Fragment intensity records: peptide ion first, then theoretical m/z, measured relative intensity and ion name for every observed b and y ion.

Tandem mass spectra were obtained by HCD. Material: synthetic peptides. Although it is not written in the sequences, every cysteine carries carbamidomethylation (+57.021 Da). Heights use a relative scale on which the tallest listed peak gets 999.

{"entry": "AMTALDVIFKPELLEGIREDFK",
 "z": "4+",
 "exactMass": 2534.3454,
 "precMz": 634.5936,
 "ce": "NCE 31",
 "masses": [147.113,203.085,294.181,304.133,553.796,612.008,645.031,674.859,683.374,694.352,721.068,723.385,744.747,778.430,787.433,860.967,864.457,917.509,967.043,993.500,1024.557,1081.099,1445.763],
 "heights": [116,347,889,106,34,94,149,44,248,43,361,481,481,999,170,464,65,390,155,58,187,126,124],
 "ion": ["y1","b2","y2","b3","y9(2+)","y15(3+)","y16(3+)","y11(2+)","y17(3+)","y5","y18(3+)","y12(2+)","y19(3+)","y20(3+)","y13(2+)","y14(2+)","y7","y15(2+)","y16(2+)","y8","y17(2+)","y18(2+)","y12"]}

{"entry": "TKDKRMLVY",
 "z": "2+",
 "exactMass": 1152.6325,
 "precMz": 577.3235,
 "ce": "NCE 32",
 "masses": [182.081,230.150,281.150,345.177,437.252,462.752,486.787,526.800,629.373,681.375,760.413,809.470,873.497,924.497,972.566],
 "heights": [259,180,112,120,359,28,986,143,48,85,61,357,218,999,141],
 "ion": ["y1","b2","y2","b3","b7(2+)","y7(2+)","b8(2+)","y8(2+)","b5","y5","b6","y6","b7","y7","b8"]}

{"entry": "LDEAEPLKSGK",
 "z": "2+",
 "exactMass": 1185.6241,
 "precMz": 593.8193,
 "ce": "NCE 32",
 "masses": [147.113,204.134,229.118,291.166,315.203,358.161,379.724,415.243,419.261,429.198,479.764,532.345,537.277,558.241,629.398,655.293,758.441,768.377,829.478,896.472,958.520,983.504,1040.526,1073.547],
 "heights": [71,55,569,199,63,249,4,31,175,128,130,46,210,39,999,14,170,6,235,2,156,7,6,142],
 "ion": ["y1","y2","b2","y3","y6(2+)","b3","y7(2+)","y8(2+)","y4","b4","y9(2+)","y5","y10(2+)","b5","y6","b6","y7","b7","y8","b8","y9","b9","b10","y10"]}

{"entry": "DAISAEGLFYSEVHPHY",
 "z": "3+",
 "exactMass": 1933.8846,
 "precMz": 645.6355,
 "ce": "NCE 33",
 "masses": [182.081,187.071,277.130,300.155,319.140,326.664,387.187,416.193,434.701,458.225,516.233,553.252,589.767,644.289,652.320,674.820,739.341,774.859,781.363,818.376,868.395,874.918,1031.458,1178.526,1291.611,1348.632],
 "heights": [100,999,9,509,431,19,123,939,53,270,96,184,145,21,137,108,90,44,118,107,535,15,506,426,29,40],
 "ion": ["y1","b2","y4(2+)","b3","y2","y5(2+)","b4","y3","y7(2+)","b5","y8(2+)","y4","y9(2+)","b7","y5","y11(2+)","y12(2+)","y13(2+)","y6","y14(2+)","y7","y15(2+)","y8","y9","y10","y11"]}

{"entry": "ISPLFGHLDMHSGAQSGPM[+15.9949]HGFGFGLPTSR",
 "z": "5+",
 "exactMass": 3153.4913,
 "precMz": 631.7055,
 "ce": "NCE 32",
 "masses": [175.119,201.123,230.629,262.151,287.171,298.176,363.199,411.260,460.251,573.336,588.301,630.357,696.840,710.346,725.667,732.359,738.856,774.358,777.425,782.372,793.365,796.388,834.447,842.388,847.390,861.395,866.397,868.415,881.920,910.431,915.420,953.115,953.947,980.520,981.515,990.459,1022.476,1038.537,1087.997,1145.510,1161.033,1175.596],
 "heights": [89,298,433,49,30,43,199,15,999,24,56,93,39,35,45,12,29,44,31,50,25,24,149,22,37,19,47,27,20,49,48,14,37,16,70,16,11,110,25,11,13,23],
 "ion": ["y1","b2","y4(2+)","y2","y5(2+)","b3","y3","b4","y4","y5","y11(2+)","y6","b13(2+)","y13(2+)","y21(3+)","b14(2+)","y14(2+)","b22(3+)","y7","y15(2+)","b23(3+)","b15(2+)","y8","b24(3+)","y24(3+)","b25(3+)","y25(3+)","b17(2+)","y17(2+)","y18(2+)","y26(3+)","y27(3+)","y19(2+)","b9","y9","b19(2+)","y20(2+)","y10","y21(2+)","y22(2+)","b22(2+)","y11"]}

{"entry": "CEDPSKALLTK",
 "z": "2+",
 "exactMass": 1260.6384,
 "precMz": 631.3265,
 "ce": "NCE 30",
 "masses": [147.113,248.160,290.081,361.245,405.107,429.276,474.329,486.790,545.366,551.311,673.461,760.493,857.545,901.408,972.572,1014.492,1101.615,1115.540],
 "heights": [358,462,432,131,694,345,112,245,124,37,42,70,999,250,466,208,43,142],
 "ion": ["y1","y2","b2","y3","b3","y8(2+)","y4","y9(2+)","y5","y10(2+)","y6","y7","y8","b8","y9","b9","y10","b10"]}

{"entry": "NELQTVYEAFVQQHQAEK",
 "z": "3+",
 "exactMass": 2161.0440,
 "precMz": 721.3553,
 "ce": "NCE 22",
 "masses": [147.113,244.093,276.155,306.659,347.193,357.177,370.688,434.717,475.251,484.251,485.235,557.786,586.283,593.304,612.310,657.826,685.352,739.357,740.369,788.891,839.415,844.407,848.415,868.427,903.444,908.437,943.955,959.987,967.496,977.457,1008.477,1024.508,1048.495,1114.564,1185.601,1195.563,1314.644,1477.707],
 "heights": [19,921,12,2,19,471,3,9,22,12,98,24,41,36,23,54,29,431,164,205,657,3,5,38,796,3,5,999,21,4,6,27,6,15,12,4,6,12],
 "ion": ["y1","b2","y2","y5(2+)","y3","b3","y6(2+)","y7(2+)","y4","y8(2+)","b4","y9(2+)","b5","y10(2+)","y5","y11(2+)","b6","y12(2+)","y6","y13(2+)","y14(2+)","b14(2+)","b7","y7","y15(2+)","b15(2+)","b16(2+)","y16(2+)","y8","b8","b17(2+)","y17(2+)","b9","y9","y10","b10","y11","y12"]}